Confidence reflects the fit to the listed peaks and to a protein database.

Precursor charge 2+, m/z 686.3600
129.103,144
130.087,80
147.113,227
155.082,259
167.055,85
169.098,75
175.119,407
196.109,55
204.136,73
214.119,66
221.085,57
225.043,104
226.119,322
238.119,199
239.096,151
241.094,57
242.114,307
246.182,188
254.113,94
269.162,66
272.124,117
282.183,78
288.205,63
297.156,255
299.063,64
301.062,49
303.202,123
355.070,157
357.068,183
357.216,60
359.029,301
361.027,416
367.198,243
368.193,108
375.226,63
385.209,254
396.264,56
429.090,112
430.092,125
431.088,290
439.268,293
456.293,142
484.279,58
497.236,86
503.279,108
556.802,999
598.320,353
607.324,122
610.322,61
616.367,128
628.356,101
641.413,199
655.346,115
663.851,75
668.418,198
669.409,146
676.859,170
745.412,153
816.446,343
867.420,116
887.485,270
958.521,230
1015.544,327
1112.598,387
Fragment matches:
556.802: y11++
1112.598: y11
598.320: y12-H2O++
816.446: y7
1015.544: y10
226.119: int(PGA)
242.114: b3-H2O
887.485: y8
297.156: int(PGAA)
385.209: int(AAQ[Deamidated]I)
958.521: y9
147.113: y1
246.182: y2
745.412: y6
129.103: y1-H2O
616.367: y5
607.324: y12++
272.124: int(AAQ[Deamidated])
368.193: int(PGAAA)
503.279: y4
497.236: int(PGAAAQ[Deamidated])
130.087: y1-NH3
214.119: int(AAA)
375.226: y3
357.216: y3-H2O
Candidate sequences:
  ASTPGAAAQ[Deamidated]IQEVK (99%)
Theoretical neutral mass: 1370.7042 Da
Mass error: +0.9 ppm
Bond coverage: 12 of 13
Precursor neutral mass: 1370.705 Da

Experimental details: Taxon: Homo sapiens. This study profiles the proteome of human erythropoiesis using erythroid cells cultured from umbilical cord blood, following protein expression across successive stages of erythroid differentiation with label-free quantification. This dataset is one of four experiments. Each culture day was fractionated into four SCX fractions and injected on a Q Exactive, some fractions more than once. Cleaved with trypsin. Fragmented using HCD.